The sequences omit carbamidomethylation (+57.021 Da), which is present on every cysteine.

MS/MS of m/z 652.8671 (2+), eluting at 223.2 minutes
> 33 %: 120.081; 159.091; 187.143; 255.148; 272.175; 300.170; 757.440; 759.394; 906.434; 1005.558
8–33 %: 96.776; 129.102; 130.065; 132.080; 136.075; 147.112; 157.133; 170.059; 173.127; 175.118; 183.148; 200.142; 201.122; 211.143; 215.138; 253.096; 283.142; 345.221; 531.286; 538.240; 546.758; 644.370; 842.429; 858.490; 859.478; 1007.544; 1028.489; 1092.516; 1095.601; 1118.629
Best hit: WLFTPLASLEK - 99%
Modifications: none | Calculated monoisotopic mass: 1303.7176 Da | Precursor mass error: +1.5 ppm | Share of listed intensity explained: 49% | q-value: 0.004 | Neutral mass: 1303.720 Da | Order taken from the database: W1-L2, P5-E10
Peak assignments:
120.081 → immonium F
129.102 → y1-H2O
147.112 → y1
159.091 → immonium W
173.127 → internal SL-CO
183.148 → internal PL-CO
201.122 → internal SL
211.143 → internal PL
272.175 → a2
300.170 → b2
757.440 → y7
858.490 → y8
1005.558 → y9
Probable co-eluting peptide: TLWM[Oxidation]DLADLGR, charge 2, m/z 653.83; its peaks: y1 175.118, b2 215.138, y3 345.221, y5 531.286, y6 644.370, y7 759.394, y8 906.434, y9 1092.516

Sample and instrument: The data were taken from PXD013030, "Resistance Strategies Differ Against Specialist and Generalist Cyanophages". Sample details: organism: Synechococcus; treatment: cyanophage infection. Proteins were cut into peptides with trypsin. The mass spectrometer used was Q Exactive, with HCD as the fragmentation method.